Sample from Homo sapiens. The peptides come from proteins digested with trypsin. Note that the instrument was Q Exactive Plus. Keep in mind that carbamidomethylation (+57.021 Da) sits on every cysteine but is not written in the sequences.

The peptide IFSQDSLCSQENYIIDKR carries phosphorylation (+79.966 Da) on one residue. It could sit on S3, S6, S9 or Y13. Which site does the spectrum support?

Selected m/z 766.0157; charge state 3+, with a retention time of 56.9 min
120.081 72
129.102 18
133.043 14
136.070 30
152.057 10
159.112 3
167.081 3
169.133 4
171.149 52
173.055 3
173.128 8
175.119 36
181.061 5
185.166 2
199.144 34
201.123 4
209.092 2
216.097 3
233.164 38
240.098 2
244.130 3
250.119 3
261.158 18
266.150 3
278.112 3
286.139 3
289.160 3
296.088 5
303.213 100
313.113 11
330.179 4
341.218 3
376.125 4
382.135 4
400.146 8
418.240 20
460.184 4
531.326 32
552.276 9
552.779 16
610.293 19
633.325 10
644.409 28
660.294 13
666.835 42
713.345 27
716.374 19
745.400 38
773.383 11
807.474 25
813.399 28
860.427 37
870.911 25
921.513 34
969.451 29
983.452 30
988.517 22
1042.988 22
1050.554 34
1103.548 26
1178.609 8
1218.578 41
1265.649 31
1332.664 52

When tested against y13^2 at 813.399 and y14^2 at 870.911, the placement at S3 holds and the placement at S6 does not. The observation of y11^2 at 713.345, y13^2 at 813.399 and y10 at 1265.649 is consistent with S3 and inconsistent with S9. Placement on S3 fits y7 at 921.513, y8 at 1050.554 and y10 at 1265.649; placement on Y13 does not. The modification lies on S3, hence IFS(+79.97)QDSLCSQENYIIDKR.

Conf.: confident, 99%
Peaks accounted for:
ion	m/z
y2	303.213
imm(F)	120.081
a2	233.164
y1	175.119
y8	1050.554
y7	921.513
y4	531.326
y10	1265.649
y16-H3PO4^2	969.451
y5	644.409
y13^2	813.399
y11^2	713.345
y6	807.474
y14^2	870.911
y17-H3PO4^2	1042.988
y3	418.240
b2	261.158
imm(C(cam))	133.043
b6-H3PO4	660.294
b7-H3PO4	773.383
y10^2	633.325
y9	1178.609
internal SL-CO	173.128
internal SL	201.123
b3-H3PO4	330.179
internal CSQ	376.125
internal SQ	216.097
internal DK	244.130
internal NY-CO	250.119
internal NY	278.112